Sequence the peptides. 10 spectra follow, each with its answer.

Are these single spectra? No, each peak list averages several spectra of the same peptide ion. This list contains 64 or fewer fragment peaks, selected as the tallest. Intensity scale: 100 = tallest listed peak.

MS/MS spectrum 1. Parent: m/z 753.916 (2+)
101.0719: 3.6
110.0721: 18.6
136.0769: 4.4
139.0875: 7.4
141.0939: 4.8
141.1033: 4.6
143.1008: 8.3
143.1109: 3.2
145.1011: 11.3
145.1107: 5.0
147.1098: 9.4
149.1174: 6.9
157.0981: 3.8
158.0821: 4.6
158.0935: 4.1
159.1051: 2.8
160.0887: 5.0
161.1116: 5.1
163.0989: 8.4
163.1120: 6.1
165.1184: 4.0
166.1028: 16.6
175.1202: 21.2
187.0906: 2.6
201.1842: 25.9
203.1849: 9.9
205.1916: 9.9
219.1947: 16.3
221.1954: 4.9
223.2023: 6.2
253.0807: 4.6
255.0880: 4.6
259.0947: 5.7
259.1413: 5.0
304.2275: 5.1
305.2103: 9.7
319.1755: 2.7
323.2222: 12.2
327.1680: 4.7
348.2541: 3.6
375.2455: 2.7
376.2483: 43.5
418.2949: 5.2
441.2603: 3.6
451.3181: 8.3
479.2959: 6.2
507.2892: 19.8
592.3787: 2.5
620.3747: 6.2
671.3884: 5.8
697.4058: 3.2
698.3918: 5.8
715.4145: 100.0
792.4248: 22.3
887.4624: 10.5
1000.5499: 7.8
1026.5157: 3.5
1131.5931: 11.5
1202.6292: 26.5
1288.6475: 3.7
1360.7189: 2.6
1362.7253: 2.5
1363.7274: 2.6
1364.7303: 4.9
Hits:
#1 [iTRAQ8plex]-AMIGDPTGALTR (prob. 90%)
Modified residues: an iTRAQ 8-plex tag on the N-terminus; Share of listed intensity explained: 47%; Residues whose order the peaks leave open: G4-D5, P6-T11
Ion assignments:
* 158.0935 = y1-NH3
* 175.1202 = y1
* 259.1413 = y2-NH3
* 305.2103 = intact tag
* 327.1680 = int. PTGA
* 348.2541 = a1
* 376.2483 = b1
* 479.2959 = a2
* 507.2892 = b2
* 592.3787 = a3
* 620.3747 = b3
* 697.4058 = y7-H2O
* 698.3918 = y7-NH3
* 715.4145 = y7
* 792.4248 = b5
* 887.4624 = y9
* 1000.5499 = y10
* 1131.5931 = y11

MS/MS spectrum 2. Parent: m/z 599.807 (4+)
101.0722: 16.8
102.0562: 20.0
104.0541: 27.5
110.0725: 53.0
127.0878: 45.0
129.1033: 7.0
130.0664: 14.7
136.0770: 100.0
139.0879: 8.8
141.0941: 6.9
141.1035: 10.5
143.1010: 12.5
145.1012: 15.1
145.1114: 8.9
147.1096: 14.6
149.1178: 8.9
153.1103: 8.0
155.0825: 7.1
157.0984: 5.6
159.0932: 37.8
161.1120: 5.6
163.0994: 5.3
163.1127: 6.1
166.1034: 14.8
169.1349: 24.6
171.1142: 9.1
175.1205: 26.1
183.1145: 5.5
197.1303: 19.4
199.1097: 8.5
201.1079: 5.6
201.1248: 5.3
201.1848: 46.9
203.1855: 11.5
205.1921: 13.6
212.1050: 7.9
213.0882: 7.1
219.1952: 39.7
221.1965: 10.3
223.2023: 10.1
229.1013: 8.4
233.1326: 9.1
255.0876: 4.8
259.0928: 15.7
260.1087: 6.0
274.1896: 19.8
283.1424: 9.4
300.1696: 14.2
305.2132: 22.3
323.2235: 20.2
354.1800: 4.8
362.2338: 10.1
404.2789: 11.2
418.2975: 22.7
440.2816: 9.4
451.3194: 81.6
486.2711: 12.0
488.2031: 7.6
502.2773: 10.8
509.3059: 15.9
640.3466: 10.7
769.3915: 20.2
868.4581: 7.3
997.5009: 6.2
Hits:
#1 [iTRAQ8plex]-GFMEVETPMMQVIPGGAAAR (prob. 90%)
Modified residues: an iTRAQ 8-plex tag on the N-terminus; Share of listed intensity explained: 19%; Residues whose order the peaks leave open: T7-I13, G15-A19
Ion assignments:
* 101.0722 = Imm-Q
* 102.0562 = Imm-E
* 104.0541 = Imm-M
* 175.1205 = y1
* 300.1696 = y7++
* 305.2132 = intact tag
* 362.2338 = b1
* 502.2773 = y6
* 509.3059 = b2
* 640.3466 = b3
* 769.3915 = b4
* 868.4581 = b5
* 997.5009 = b6

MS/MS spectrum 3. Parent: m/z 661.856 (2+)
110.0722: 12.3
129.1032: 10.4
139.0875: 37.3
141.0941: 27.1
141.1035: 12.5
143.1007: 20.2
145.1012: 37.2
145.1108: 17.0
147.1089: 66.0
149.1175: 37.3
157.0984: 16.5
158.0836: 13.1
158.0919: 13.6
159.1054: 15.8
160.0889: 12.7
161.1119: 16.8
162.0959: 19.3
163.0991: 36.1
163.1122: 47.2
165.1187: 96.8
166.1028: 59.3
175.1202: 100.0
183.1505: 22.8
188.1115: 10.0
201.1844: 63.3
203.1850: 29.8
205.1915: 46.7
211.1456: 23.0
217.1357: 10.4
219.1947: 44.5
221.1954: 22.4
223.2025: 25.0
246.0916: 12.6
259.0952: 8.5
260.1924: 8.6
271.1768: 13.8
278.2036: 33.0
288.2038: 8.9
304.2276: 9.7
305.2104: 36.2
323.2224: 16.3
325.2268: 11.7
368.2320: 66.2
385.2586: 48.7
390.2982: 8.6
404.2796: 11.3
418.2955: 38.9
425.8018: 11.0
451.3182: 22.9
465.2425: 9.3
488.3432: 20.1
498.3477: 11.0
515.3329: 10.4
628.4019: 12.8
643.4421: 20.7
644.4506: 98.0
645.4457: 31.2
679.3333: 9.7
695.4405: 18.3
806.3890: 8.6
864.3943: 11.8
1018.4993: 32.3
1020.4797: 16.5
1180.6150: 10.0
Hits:
#1 [iTRAQ8plex]-C[Carbamidomethyl]VDEQVIR (prob. 90%)
Modified residues: an iTRAQ 8-plex tag on the N-terminus and carbamidomethylation on C1; Share of listed intensity explained: 14%; Residues whose order the peaks leave open: V2-D3, Q5-V6
Ion assignments:
* 158.0919 = y1-NH3
* 175.1202 = y1
* 271.1768 = y2-NH3
* 288.2038 = y2
* 305.2104 = intact tag
* 465.2425 = b1
* 515.3329 = y4
* 679.3333 = b3
* 1018.4993 = b6-NH3

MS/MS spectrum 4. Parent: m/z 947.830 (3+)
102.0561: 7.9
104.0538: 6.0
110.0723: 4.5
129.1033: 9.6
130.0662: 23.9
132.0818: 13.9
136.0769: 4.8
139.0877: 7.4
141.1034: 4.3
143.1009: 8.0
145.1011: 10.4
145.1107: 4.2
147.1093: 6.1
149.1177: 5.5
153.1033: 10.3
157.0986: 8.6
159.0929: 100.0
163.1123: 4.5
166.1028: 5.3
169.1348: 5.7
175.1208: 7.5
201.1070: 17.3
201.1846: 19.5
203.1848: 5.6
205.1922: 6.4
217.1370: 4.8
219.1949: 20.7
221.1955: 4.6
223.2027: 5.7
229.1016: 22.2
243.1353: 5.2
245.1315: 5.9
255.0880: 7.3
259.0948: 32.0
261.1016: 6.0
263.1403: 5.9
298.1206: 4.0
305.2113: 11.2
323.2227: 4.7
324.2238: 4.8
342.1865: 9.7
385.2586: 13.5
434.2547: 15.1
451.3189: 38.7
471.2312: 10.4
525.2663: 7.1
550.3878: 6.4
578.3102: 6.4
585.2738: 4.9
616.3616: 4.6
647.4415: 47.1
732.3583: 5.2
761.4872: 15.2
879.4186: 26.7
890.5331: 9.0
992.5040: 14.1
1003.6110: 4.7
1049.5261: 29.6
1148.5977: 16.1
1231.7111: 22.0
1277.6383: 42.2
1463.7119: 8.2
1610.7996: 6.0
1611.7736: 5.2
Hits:
#1 [iTRAQ8plex]-EGSWDLGVEWFPMLENPVK[iTRAQ8plex] (prob. 99%)
Modified residues: an iTRAQ 8-plex tag on the N-terminus and an iTRAQ 8-plex tag on K19; Share of listed intensity explained: 66%; Residues whose order the peaks leave open: G2-S3, W4-D5, P12-M13
Ion assignments:
* 102.0561 = Imm-E
* 104.0538 = Imm-M
* 129.1033 = int. GV-CO
* 157.0986 = int. GV
* 159.0929 = Imm-W
* 201.1070 = int. PM-CO
* 217.1370 = int. FP-CO
* 229.1016 = int. PM
* 243.1353 = int. LE
* 245.1315 = int. FP
* 305.2113 = intact tag
* 324.2238 = y3++
* 342.1865 = int. PML
* 434.2547 = b1
* 451.3189 = y1
* 471.2312 = int. PMLE
* 550.3878 = y2
* 578.3102 = b3
* 585.2738 = int. PMLEN
* 616.3616 = y8++
* 647.4415 = y3
* 761.4872 = y4
* 879.4186 = b5
* 890.5331 = y5
* 992.5040 = b6
* 1003.6110 = y6
* 1049.5261 = b7
* 1148.5977 = b8
* 1231.7111 = y8
* 1277.6383 = b9
* 1463.7119 = b10
* 1610.7996 = b11

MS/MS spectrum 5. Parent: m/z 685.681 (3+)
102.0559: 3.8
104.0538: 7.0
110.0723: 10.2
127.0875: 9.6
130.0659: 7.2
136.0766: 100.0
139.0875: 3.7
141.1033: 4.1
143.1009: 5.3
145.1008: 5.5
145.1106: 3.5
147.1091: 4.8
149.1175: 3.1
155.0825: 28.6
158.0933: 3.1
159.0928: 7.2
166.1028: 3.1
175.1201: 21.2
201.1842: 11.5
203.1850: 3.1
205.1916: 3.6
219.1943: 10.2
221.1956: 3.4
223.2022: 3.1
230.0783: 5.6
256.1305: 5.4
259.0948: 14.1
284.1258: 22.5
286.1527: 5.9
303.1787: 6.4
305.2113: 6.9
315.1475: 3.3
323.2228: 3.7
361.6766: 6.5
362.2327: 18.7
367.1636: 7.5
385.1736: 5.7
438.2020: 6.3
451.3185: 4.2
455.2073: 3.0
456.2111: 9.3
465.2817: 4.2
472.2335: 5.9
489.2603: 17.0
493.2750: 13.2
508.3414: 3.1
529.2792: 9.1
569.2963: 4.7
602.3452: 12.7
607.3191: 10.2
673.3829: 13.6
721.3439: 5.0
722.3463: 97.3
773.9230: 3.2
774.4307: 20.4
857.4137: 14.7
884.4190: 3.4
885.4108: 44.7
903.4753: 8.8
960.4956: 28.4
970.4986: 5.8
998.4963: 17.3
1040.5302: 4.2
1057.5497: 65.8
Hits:
#1 [iTRAQ8plex]-GMNDYLPGETAIWQR (prob. 99%)
Modified residues: an iTRAQ 8-plex tag on the N-terminus; Share of listed intensity explained: 81%; Residues whose order the peaks leave open: none
Ion assignments:
* 102.0559 = Imm-E
* 104.0538 = Imm-M
* 127.0875 = int. PG-CO
* 136.0766 = Imm-Y
* 155.0825 = int. PG
* 158.0933 = y1-NH3
* 159.0928 = Imm-W
* 175.1201 = y1
* 230.0783 = int. ND
* 284.1258 = int. PGE
* 286.1527 = y2-NH3
* 303.1787 = y2
* 305.2113 = intact tag
* 315.1475 = int. WQ
* 362.2327 = b1
* 385.1736 = int. PGET
* 456.2111 = int. PGETA
* 465.2817 = a2
* 472.2335 = y3-NH3
* 489.2603 = y3
* 493.2750 = b2
* 529.2792 = y9++
* 569.2963 = int. PGETAI
* 602.3452 = y4
* 607.3191 = b3
* 673.3829 = y5
* 722.3463 = b4
* 774.4307 = y6
* 857.4137 = a5
* 885.4108 = b5
* 903.4753 = y7
* 960.4956 = y8
* 970.4986 = a6
* 998.4963 = b6
* 1040.5302 = y9-NH3
* 1057.5497 = y9

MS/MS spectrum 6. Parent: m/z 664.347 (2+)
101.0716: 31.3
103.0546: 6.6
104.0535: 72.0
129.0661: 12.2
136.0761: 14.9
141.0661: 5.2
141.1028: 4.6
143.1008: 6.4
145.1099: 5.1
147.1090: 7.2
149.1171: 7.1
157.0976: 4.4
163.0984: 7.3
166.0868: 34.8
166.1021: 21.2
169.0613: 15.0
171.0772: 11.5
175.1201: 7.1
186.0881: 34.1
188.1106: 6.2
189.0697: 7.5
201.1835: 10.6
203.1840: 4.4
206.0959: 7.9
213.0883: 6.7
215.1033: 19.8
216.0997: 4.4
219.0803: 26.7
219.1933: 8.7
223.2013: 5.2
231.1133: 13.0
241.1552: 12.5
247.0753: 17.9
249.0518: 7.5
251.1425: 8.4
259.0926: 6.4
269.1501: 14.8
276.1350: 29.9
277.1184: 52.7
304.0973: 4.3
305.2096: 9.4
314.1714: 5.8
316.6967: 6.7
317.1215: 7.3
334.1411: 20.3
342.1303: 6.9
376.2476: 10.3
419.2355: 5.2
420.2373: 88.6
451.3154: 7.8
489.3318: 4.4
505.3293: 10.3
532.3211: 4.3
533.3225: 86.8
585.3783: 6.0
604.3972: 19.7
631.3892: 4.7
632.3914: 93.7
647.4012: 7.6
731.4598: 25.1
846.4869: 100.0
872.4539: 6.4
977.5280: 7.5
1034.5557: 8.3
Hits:
#1 [iTRAQ8plex]-DLVVDMGQF (prob. 99%)
Modified residues: an iTRAQ 8-plex tag on the N-terminus; Share of listed intensity explained: 71%; Residues whose order the peaks leave open: none
Ion assignments:
* 101.0716 = Imm-Q
* 104.0535 = Imm-M
* 166.0868 = y1
* 186.0881 = int. GQ
* 189.0697 = int. MG
* 215.1033 = int. VD
* 219.0803 = int. DM-CO
* 247.0753 = int. DM
* 276.1350 = y2-H2O
* 277.1184 = y2-NH3
* 304.0973 = int. DMG
* 305.2096 = intact tag
* 314.1714 = int. VVD
* 334.1411 = y3-NH3
* 420.2373 = b1
* 505.3293 = a2
* 533.3225 = b2
* 604.3972 = a3
* 632.3914 = b3
* 731.4598 = b4
* 846.4869 = b5
* 977.5280 = b6
* 1034.5557 = b7

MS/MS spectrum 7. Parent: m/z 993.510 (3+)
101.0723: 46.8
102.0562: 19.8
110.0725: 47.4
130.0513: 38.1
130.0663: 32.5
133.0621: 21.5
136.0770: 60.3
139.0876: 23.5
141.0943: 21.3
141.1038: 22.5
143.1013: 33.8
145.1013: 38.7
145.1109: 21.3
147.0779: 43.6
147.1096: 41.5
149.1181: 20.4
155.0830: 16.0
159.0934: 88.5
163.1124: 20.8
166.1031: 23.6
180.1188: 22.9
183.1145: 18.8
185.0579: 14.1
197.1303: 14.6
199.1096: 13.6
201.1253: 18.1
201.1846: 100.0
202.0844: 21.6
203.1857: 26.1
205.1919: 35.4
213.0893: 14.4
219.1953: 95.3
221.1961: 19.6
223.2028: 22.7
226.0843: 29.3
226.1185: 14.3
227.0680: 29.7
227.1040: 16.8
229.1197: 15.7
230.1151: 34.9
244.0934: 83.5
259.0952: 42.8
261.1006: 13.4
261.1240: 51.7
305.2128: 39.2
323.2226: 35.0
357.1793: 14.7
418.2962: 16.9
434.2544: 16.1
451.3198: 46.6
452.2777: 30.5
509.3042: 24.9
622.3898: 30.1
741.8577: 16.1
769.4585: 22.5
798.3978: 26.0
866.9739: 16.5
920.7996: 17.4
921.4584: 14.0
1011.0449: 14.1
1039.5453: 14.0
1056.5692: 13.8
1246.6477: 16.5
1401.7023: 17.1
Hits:
#1 [iTRAQ8plex]-FGLFTGETEDK[iTRAQ8plex]WGWLDQVNQ (prob. 90%)
Modified residues: an iTRAQ 8-plex tag on the N-terminus and an iTRAQ 8-plex tag on K11; Share of listed intensity explained: 30%; Residues whose order the peaks leave open: T5-E7, T8-D10, K11-V18
Ion assignments:
* 101.0723 = Imm-Q
* 102.0562 = Imm-E
* 130.0513 = y1-NH3
* 147.0779 = y1
* 159.0934 = Imm-W
* 244.0934 = y2-NH3
* 261.1240 = y2
* 305.2128 = intact tag
* 357.1793 = int. LDQ
* 452.2777 = b1
* 509.3042 = b2
* 622.3898 = b3
* 769.4585 = b4
* 1056.5692 = b7
* 1401.7023 = b10

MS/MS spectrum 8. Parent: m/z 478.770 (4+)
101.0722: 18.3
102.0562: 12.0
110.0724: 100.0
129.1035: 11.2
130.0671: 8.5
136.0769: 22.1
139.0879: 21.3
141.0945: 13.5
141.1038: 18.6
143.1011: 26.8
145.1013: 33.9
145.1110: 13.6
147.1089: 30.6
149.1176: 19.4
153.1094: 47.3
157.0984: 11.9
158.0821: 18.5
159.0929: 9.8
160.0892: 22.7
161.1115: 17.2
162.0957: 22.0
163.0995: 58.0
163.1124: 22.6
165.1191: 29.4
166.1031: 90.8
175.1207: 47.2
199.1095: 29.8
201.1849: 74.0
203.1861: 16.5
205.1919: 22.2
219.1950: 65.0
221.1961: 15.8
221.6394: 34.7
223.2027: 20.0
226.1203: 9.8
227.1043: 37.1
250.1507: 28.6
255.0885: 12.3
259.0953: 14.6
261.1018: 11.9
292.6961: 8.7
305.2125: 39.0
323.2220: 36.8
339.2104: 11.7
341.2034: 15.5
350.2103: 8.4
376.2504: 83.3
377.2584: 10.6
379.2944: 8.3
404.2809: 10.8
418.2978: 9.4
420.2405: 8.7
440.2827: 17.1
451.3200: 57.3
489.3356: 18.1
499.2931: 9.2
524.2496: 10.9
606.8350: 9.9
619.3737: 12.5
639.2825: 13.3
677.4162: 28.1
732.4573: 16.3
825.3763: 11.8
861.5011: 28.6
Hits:
#1 [iTRAQ8plex]-AITSSAGNQTPEK[iTRAQ8plex] (prob. 90%)
Modified residues: an iTRAQ 8-plex tag on the N-terminus and an iTRAQ 8-plex tag on K13; Share of listed intensity explained: 17%; Residues whose order the peaks leave open: T3-S4, S5-T10, P11-E12
Ion assignments:
* 101.0722 = Imm-Q
* 102.0562 = Imm-E
* 305.2125 = intact tag
* 339.2104 = y3++
* 376.2504 = b1
* 377.2584 = b1 isotope
* 451.3200 = y1
* 489.3356 = b2
* 677.4162 = b4

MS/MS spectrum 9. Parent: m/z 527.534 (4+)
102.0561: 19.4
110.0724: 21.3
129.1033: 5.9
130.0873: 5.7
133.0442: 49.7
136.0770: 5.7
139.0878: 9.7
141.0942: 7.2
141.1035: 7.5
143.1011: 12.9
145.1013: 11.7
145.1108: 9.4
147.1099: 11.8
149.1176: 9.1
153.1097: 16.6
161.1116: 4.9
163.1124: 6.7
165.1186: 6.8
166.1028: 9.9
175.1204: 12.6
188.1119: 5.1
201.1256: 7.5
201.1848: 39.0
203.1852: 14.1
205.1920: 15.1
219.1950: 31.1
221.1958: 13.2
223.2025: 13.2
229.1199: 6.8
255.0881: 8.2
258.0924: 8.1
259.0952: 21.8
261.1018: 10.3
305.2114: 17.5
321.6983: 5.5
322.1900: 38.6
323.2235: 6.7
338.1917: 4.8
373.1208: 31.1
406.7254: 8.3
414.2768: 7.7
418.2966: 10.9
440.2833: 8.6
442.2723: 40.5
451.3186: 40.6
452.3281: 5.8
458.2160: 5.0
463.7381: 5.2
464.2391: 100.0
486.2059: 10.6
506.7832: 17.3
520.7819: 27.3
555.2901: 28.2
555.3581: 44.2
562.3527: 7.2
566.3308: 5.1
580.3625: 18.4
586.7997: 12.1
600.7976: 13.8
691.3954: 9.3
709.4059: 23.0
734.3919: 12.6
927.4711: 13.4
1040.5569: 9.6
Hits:
#1 [iTRAQ8plex]-HLPC[Carbamidomethyl]DIC[Carbamidomethyl]VVEEK[iTRAQ8plex] (prob. 99%)
Modified residues: an iTRAQ 8-plex tag on the N-terminus, carbamidomethylation on C4, carbamidomethylation on C7 and an iTRAQ 8-plex tag on K12; Share of listed intensity explained: 51%; Residues whose order the peaks leave open: P3-C4
Ion assignments:
* 102.0561 = Imm-E
* 110.0724 = Imm-H
* 133.0442 = Imm-C(cam)
* 305.2114 = intact tag
* 373.1208 = int. PC[Carbamidomethyl]D
* 406.7254 = b4++
* 414.2768 = a1
* 442.2723 = b1
* 451.3186 = y1
* 452.3281 = y1 isotope
* 464.2391 = b5++
* 486.2059 = int. LPC[Carbamidomethyl]D
* 520.7819 = b6++
* 555.3581 = b2
* 562.3527 = y2-H2O
* 580.3625 = y2
* 600.7976 = b7++
* 691.3954 = y3-H2O
* 709.4059 = y3
* 927.4711 = b5
* 1040.5569 = b6

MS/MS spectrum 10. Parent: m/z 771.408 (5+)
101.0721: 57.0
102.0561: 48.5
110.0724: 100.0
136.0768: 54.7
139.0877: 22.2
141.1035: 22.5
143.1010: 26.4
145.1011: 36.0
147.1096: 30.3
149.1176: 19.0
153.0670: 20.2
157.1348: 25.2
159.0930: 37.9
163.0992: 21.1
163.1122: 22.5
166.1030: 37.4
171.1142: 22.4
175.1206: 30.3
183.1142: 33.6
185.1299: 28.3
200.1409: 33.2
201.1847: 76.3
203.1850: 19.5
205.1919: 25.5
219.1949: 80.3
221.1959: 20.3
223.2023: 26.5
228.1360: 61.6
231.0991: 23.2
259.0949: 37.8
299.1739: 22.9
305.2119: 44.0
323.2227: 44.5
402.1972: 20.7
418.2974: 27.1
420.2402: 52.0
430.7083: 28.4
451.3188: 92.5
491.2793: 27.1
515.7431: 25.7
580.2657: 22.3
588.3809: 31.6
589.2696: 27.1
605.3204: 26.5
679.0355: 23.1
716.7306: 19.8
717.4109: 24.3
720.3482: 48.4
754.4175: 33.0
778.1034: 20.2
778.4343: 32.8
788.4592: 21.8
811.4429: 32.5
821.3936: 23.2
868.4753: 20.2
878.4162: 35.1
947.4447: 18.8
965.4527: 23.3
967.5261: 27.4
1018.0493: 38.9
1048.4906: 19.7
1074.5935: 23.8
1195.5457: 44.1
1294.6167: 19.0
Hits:
#1 [iTRAQ8plex]-DANDTGSTEVQVALLTAQINHLQGHFAEHK[iTRAQ8plex] (prob. 99%)
Modified residues: an iTRAQ 8-plex tag on the N-terminus and an iTRAQ 8-plex tag on K30; Share of listed intensity explained: 47%; Residues whose order the peaks leave open: T8-E9, Q11-V12, A13-L14, A17-I19, H21-F26, A27-E28
Ion assignments:
* 101.0721 = Imm-Q
* 102.0561 = Imm-E
* 110.0724 = Imm-H
* 299.1739 = int. QVA
* 305.2119 = intact tag
* 420.2402 = b1
* 451.3188 = y1
* 491.2793 = b2
* 588.3809 = y2
* 605.3204 = b3
* 679.0355 = y15+++
* 716.7306 = y16+++
* 720.3482 = b4
* 754.4175 = y10++
* 778.1034 = y18+++
* 778.4343 = y18+++ isotope
* 788.4592 = y4
* 811.4429 = y11++
* 821.3936 = b5
* 878.4162 = b6
* 947.4447 = b7-H2O
* 965.4527 = b7
* 967.5261 = y14++
* 1018.0493 = y15++
* 1048.4906 = b8-H2O
* 1074.5935 = y16++
* 1195.5457 = b9
* 1294.6167 = b10

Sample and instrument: Sample: Escherichia coli. Fragmentation type: HCD.